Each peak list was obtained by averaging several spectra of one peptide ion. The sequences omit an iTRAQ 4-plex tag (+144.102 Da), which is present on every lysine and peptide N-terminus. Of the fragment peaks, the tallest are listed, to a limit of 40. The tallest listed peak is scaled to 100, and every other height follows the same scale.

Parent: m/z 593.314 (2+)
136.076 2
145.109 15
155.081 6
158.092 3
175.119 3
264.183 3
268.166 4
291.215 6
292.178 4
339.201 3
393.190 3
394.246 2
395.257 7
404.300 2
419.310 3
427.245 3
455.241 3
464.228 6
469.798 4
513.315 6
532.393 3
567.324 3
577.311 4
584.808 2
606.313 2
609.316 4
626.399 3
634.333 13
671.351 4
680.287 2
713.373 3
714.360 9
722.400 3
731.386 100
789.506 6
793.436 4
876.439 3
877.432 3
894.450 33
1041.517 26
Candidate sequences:
- FYPGLAMSR - 0.99
Modified residues: only the fixed ones | Bonds covered: 7 of 8 | Order not fixed by the main ion series: M7-S8
Ions assigned: y7 = 731.386, y8 = 894.450, whole tag = 145.109, y6 = 634.333, y7-NH3 = 714.360, y4 = 464.228, int(PG) = 155.081, b4 = 609.316, int(PGL) = 268.166, b6 = 793.436, y5 = 577.311, b1 = 292.178, b2 = 455.241, a2 = 427.245, y7-H2O = 713.373, y1-NH3 = 158.092, b5 = 722.400, y3 = 393.190, y8-H2O = 876.439, int(PGLA) = 339.201, y1 = 175.119, a1 = 264.183, imm Y = 136.076

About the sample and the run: The biological source of the sample is Plasmodium falciparum. Fragmentation = HCD.